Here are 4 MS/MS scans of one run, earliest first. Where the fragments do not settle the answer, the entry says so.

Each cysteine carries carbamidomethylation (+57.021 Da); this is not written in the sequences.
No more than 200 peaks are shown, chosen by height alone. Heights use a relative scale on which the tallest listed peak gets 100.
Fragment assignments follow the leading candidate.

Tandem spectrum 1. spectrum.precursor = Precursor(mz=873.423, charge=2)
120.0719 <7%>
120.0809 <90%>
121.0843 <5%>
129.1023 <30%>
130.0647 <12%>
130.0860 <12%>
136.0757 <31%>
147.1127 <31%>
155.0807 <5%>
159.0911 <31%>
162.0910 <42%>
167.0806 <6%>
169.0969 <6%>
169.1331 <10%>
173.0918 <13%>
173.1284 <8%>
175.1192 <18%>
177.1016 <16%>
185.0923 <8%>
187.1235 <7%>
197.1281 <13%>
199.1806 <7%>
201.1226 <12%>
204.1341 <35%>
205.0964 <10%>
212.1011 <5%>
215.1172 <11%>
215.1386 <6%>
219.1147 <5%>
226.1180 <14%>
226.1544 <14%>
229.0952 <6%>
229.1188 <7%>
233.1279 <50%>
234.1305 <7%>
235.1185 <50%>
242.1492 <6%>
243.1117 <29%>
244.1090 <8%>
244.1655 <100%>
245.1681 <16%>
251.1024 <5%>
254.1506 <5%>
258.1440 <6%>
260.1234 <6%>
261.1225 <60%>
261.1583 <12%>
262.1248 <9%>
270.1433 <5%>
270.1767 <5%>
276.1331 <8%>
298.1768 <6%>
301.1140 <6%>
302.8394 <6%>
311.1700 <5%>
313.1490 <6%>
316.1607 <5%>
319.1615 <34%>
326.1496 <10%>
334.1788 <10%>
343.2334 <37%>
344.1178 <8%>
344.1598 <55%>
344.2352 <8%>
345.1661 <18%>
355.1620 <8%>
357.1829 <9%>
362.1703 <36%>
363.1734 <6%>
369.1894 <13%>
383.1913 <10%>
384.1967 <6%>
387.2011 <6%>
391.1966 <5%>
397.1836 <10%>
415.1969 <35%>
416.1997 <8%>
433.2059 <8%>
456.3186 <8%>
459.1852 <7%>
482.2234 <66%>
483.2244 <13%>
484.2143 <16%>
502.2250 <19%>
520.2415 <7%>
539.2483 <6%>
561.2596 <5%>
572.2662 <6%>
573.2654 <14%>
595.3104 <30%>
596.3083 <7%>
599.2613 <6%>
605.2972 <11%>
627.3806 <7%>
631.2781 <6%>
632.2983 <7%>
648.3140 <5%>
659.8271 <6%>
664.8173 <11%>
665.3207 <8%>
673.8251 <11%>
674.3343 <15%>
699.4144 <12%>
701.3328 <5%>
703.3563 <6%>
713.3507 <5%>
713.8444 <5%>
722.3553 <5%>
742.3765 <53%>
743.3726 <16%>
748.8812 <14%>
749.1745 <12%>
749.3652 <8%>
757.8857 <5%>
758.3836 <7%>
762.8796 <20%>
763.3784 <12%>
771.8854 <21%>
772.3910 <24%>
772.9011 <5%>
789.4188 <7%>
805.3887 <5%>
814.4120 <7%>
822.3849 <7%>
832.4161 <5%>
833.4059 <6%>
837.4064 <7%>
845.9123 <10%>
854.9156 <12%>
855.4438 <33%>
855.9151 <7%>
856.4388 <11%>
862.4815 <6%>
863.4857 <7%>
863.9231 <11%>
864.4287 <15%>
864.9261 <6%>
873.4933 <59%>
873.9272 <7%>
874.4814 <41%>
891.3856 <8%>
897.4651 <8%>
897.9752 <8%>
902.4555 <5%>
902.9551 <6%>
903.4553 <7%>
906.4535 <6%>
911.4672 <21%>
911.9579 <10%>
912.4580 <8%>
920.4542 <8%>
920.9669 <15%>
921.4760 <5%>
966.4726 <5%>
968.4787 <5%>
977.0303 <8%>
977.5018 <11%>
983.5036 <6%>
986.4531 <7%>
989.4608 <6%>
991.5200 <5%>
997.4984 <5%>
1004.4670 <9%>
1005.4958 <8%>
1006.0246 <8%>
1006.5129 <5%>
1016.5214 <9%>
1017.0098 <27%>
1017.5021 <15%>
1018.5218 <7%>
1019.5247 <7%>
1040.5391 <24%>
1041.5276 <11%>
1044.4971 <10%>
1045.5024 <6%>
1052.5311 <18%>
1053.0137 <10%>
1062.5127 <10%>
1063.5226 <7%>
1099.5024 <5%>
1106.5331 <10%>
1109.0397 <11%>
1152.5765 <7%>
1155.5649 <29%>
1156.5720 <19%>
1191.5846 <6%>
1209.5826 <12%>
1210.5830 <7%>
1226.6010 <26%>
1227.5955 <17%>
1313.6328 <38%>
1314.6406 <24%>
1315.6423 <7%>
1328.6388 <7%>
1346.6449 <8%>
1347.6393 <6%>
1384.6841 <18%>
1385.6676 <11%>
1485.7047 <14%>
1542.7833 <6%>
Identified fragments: 120.08 [imm(F)] | 121.08 [imm(F) M+1] | 129.10 [y1-H2O] | 130.09 [y1-NH3] | 136.08 [imm(Y)] | 147.11 [y1] | 155.08 [AT-H2O internal] | 162.09 [a1] | 173.09 [AT internal] | 204.13 [y2] | 233.13 [a2] | 234.13 [a2 M+1] | 242.15 [QI internal] | 243.11 [b2-H2O] | 260.12 [TAS internal] | 261.12 [b2] | 261.16 [IF internal] | 262.12 [b2 M+1] | 301.11 [DGQ internal] | 319.16 [y3] | 334.18 [a3] | 344.16 [b3-H2O] | 345.17 [b3-H2O M+1] | 362.17 [b3] | 363.17 [b3 M+1] | 415.20 [b4-H2O] | 416.20 [b4-H2O M+1] | 433.21 [b4] | 482.22 [y4] | 483.22 [y4 M+1] | 502.23 [b5-H2O] | 520.24 [b5] | 539.25 [FIYD internal] | 573.27 [b6-H2O] | 595.31 [y5] | 596.31 [y5 M+1] | 605.30 [y11-NH3++] | 648.31 [y12-H2O++] | 742.38 [y6] | 891.39 [b9] | 986.45 [b10-H2O] | 1004.47 [b10] | 1040.54 [y9] | 1155.56 [y10] | 1156.57 [y10 M+1] | 1209.58 [y11-NH3] | 1210.58 [y11-NH3 M+1] | 1226.60 [y11] | 1227.60 [y11 M+1] | 1313.63 [y12] | 1314.64 [y12 M+1] | 1315.64 [y12 M+2] | 1384.68 [y13] | 1485.70 [y14]
Proposed sequence: [+42.0106]-FATASADGQIFIYDGK
Certainty: 75%
Other possibilities: n/a

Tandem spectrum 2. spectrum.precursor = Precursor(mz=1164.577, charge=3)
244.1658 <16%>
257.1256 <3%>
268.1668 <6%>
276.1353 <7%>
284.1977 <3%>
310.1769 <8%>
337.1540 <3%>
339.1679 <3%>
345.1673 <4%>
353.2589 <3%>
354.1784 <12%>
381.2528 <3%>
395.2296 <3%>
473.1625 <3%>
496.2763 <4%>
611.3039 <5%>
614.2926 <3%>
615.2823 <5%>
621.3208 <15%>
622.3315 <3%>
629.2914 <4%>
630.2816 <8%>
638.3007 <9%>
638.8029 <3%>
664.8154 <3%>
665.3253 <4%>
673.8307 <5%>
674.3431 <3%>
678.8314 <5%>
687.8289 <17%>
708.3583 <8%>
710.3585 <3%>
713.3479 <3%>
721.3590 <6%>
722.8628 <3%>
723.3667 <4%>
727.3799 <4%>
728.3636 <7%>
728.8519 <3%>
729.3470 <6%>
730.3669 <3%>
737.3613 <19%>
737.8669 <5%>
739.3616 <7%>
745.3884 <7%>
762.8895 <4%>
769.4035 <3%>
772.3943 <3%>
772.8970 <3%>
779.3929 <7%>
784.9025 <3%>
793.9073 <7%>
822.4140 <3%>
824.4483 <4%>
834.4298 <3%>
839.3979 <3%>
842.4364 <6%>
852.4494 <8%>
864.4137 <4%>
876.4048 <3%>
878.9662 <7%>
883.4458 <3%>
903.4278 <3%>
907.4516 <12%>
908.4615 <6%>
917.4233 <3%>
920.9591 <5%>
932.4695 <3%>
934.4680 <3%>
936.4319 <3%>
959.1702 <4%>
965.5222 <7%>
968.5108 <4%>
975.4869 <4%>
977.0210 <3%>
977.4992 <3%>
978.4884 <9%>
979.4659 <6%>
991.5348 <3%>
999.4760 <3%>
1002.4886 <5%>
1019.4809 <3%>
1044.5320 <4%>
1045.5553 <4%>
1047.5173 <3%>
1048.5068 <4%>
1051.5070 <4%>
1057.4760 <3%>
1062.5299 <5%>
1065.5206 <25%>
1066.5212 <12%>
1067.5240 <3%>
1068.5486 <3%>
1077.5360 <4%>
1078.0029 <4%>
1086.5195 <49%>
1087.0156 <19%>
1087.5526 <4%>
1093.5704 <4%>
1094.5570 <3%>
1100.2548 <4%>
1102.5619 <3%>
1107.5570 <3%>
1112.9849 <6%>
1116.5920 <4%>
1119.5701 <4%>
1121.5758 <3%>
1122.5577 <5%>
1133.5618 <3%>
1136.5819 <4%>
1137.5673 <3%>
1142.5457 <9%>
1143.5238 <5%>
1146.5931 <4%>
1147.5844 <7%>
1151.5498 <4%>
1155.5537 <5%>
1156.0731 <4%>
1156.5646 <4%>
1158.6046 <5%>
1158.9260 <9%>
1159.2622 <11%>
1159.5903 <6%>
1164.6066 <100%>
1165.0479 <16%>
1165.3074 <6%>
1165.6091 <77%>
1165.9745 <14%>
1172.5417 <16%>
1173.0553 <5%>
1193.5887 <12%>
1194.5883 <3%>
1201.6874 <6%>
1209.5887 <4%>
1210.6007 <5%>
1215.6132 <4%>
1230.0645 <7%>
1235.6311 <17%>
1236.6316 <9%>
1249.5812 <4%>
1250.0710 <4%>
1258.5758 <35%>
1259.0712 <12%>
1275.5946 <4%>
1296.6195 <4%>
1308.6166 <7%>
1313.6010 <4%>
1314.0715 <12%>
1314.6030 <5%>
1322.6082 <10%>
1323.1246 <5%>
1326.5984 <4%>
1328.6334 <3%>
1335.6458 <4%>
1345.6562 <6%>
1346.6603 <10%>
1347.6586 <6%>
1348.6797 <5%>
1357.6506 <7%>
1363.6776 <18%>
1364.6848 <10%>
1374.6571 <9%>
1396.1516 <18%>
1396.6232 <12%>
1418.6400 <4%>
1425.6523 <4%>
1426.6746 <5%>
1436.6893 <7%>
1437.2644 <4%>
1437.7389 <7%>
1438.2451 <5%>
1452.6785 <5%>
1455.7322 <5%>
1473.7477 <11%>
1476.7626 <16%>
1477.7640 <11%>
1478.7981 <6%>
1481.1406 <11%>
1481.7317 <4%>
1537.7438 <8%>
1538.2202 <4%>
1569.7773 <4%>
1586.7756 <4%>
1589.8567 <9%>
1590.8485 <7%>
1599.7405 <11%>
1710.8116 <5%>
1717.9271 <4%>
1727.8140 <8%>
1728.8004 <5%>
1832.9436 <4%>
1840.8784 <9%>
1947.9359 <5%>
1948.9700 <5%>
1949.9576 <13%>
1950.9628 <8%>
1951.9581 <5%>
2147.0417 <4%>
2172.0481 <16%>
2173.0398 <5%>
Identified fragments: none made
Proposed sequence: unknown

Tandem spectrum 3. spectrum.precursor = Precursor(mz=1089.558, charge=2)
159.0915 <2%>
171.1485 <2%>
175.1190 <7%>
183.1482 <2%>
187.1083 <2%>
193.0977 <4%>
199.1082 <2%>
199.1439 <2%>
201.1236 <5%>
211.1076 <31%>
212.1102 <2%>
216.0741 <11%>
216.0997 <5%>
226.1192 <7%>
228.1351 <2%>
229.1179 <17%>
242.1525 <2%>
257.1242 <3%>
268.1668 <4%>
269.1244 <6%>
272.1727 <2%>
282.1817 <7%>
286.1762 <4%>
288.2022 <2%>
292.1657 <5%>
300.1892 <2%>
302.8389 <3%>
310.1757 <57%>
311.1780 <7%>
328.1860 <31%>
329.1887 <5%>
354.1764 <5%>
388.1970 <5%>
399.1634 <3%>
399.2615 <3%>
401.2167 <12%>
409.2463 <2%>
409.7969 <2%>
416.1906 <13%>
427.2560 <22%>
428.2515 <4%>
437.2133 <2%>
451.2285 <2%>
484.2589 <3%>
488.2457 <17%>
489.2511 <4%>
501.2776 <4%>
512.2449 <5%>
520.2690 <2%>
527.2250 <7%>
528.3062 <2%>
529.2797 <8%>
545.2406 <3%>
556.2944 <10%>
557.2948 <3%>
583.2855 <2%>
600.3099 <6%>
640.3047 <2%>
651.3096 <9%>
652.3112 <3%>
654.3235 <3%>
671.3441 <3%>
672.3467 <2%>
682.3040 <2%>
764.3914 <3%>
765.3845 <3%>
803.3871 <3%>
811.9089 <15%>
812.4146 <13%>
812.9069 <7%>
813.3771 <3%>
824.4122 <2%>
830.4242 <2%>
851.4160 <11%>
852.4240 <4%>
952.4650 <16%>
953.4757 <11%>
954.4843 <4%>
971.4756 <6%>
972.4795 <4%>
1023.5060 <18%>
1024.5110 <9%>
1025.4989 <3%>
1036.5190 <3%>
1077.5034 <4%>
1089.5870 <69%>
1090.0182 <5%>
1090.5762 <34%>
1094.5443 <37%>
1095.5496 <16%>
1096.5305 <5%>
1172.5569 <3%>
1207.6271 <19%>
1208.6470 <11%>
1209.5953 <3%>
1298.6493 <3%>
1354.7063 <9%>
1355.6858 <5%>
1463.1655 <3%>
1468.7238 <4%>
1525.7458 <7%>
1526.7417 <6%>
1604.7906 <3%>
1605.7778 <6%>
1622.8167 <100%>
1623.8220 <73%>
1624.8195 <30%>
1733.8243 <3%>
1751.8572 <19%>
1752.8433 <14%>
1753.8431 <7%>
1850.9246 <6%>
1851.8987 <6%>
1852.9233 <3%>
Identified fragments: 171.15 [VV-CO internal] | 175.12 [y1] | 187.11 [SV internal] | 199.14 [VV internal] | 201.12 [a2] | 211.11 [b2-H2O] | 212.11 [b2-H2O M+1] | 229.12 [b2] | 268.17 [SVV-H2O internal] | 269.12 [PGN internal] | 286.18 [SVV internal] | 300.19 [a3] | 310.18 [b3-H2O] | 311.18 [b3-H2O M+1] | 328.19 [b3] | 329.19 [b3 M+1] | 399.26 [a4] | 401.22 [y3] | 409.25 [b4-H2O] | 416.19 [PGNF internal] | 427.26 [b4] | 488.25 [y4] | 489.25 [y4 M+1] | 556.29 [b5] | 557.29 [b5 M+1] | 600.31 [PGNFIA internal] | 651.31 [y5] | 652.31 [y5 M+1] | 764.39 [y6] | 803.39 [y15-NH3++] | 811.91 [y15++] | 812.41 [y15++ M+1] | 824.41 [b8] | 851.42 [y7] | 852.42 [y7 M+1] | 952.47 [y8] | 953.48 [y8 M+1] | 954.48 [y8 M+2] | 971.48 [b9] | 972.48 [b9 M+1] | 1023.51 [y9] | 1024.51 [y9 M+1] | 1077.50 [y10-NH3] | 1094.54 [y10] | 1095.55 [y10 M+1] | 1207.63 [y11] | 1208.65 [b12-H2O] | 1209.60 [b12-NH3] | 1354.71 [y12] | 1468.72 [y13] | 1525.75 [y14] | 1526.74 [y14 M+1] | 1604.79 [y15-H2O] | 1605.78 [y15-NH3] | 1622.82 [y15] | 1623.82 [y15 M+1] | 1624.82 [y15 M+2] | 1733.82 [y16-H2O] | 1751.86 [y16] | 1850.92 [y17]
Proposed sequence: [+42.0106]-VSVVEPGNFIAATSLYSPER
Certainty: 85%
Other possibilities: n/a
Bond coverage: 17 of 19

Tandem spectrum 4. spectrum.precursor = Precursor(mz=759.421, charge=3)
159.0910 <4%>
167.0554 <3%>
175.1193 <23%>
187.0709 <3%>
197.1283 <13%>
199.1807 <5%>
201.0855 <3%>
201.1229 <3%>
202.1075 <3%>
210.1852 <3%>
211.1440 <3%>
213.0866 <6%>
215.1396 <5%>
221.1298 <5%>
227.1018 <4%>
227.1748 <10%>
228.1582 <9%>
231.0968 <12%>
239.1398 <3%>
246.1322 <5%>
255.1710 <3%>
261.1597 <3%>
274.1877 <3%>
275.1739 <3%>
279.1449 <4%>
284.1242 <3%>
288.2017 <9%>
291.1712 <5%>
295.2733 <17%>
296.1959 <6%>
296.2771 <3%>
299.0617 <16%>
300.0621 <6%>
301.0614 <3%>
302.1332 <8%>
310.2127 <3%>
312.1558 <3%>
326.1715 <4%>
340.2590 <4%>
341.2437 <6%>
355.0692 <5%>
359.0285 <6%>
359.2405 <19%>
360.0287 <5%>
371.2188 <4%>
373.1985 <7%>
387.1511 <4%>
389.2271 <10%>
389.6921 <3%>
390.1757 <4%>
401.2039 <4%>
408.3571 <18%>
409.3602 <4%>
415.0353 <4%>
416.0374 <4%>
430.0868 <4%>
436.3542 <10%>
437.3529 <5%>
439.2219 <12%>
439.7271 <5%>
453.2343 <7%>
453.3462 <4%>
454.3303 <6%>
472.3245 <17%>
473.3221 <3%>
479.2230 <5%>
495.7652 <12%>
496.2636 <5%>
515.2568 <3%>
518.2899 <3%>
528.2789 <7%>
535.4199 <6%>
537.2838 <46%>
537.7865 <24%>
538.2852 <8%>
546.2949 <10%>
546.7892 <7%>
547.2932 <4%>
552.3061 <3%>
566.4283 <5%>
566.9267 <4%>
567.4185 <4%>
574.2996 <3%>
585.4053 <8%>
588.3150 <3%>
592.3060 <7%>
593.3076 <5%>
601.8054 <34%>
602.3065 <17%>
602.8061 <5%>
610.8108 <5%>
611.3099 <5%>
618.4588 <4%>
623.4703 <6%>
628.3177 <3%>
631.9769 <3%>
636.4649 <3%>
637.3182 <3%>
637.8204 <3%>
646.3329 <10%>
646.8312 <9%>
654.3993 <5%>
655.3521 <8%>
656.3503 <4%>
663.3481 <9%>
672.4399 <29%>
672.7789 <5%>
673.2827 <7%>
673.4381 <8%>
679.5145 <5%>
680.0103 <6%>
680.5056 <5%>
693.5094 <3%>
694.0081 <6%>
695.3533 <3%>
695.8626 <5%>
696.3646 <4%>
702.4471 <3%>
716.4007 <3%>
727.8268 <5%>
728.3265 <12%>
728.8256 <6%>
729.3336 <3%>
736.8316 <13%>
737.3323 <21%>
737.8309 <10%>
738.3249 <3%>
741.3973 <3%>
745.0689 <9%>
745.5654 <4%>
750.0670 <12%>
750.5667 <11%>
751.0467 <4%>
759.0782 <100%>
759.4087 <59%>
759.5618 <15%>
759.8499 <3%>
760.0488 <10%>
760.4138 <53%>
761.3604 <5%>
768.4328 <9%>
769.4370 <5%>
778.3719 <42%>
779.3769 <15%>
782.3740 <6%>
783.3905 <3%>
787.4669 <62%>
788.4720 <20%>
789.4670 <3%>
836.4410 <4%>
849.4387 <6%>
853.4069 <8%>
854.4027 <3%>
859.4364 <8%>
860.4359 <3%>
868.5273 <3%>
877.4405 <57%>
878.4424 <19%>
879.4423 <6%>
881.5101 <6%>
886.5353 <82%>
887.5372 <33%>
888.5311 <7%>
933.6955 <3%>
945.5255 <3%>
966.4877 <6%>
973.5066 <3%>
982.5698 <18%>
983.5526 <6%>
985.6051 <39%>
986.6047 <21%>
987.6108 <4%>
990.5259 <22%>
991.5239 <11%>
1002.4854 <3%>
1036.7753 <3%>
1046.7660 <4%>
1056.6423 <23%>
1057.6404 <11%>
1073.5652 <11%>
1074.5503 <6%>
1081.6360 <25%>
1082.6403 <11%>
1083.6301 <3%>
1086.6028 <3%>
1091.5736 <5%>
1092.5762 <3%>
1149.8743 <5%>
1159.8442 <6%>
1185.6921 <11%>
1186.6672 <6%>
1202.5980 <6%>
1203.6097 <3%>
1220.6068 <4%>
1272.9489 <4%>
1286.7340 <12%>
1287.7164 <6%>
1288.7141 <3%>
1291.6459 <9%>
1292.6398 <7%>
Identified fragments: 175.12 [y1] | 187.07 [AD internal] | 197.13 [LT-H2O internal] | 199.18 [IL-CO internal] | 201.09 [AE internal] | 201.12 [SI internal] | 213.09 [TE-H2O internal] | 215.14 [LT internal] | 227.17 [IL internal] | 231.10 [TE internal] | 279.14 [b2] | 284.12 [TEA-H2O internal] | 288.20 [y2] | 302.13 [TEA internal] | 359.24 [y3] | 389.69 [b7++] | 401.20 [TEAV internal] | 439.22 [b8++] | 439.73 [b8++ M+1] | 472.32 [y4] | 479.22 [b4] | 495.77 [b9++] | 496.26 [b9++ M+1] | 537.28 [b10-H2O++] | 537.79 [b10-H2O++ M+1] | 538.29 [b10-H2O++ M+2] | 546.29 [b10++] | 574.30 [b5-H2O] | 585.41 [y5] | 592.31 [b5] | 593.31 [b5 M+1] | 601.81 [b11-H2O++] | 602.31 [b11-H2O++ M+1] | 602.81 [b11-H2O++ M+2] | 610.81 [b11++] | 611.31 [b11++ M+1] | 637.32 [b12-H2O++] | 637.82 [b12-H2O++ M+1] | 646.33 [b12++] | 646.83 [b12++ M+1] | 663.35 [b6] | 672.44 [y6] | 673.44 [y6 M+1] | 695.86 [b13++] | 696.36 [b13++ M+1] | 778.37 [b7] | 779.38 [b7 M+1] | 787.47 [y7] | 788.47 [y7 M+1] | 859.44 [b8-H2O] | 860.44 [b8-H2O M+1] | 868.53 [y8-H2O] | 877.44 [b8] | 878.44 [b8 M+1] | 879.44 [b8 M+2] | 886.54 [y8] | 887.54 [y8 M+1] | 985.61 [y9] | 986.60 [y9 M+1] | 987.61 [y9 M+2] | 990.53 [b9] | 991.52 [b9 M+1] | 1056.64 [y10] | 1057.64 [y10 M+1] | 1073.57 [b10-H2O] | 1091.57 [b10] | 1092.58 [b10 M+1] | 1185.69 [y11] | 1202.60 [b11-H2O] | 1203.61 [b11-H2O M+1] | 1220.61 [b11] | 1286.73 [y12] | 1291.65 [b12] | 1292.64 [b12 M+1]
Proposed sequence: [+42.0106]-VHAELADVLTEAVVDSILAIR
Certainty: 30%
Other possibilities: n/a

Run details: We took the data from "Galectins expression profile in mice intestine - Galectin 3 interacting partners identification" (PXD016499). The analysed material came from Mus musculus. Sample conditions: strain: C57BL/6; material: jejunum enterocytes. Enzyme used for proteolysis: trypsin. How were the ions fragmented? By HCD.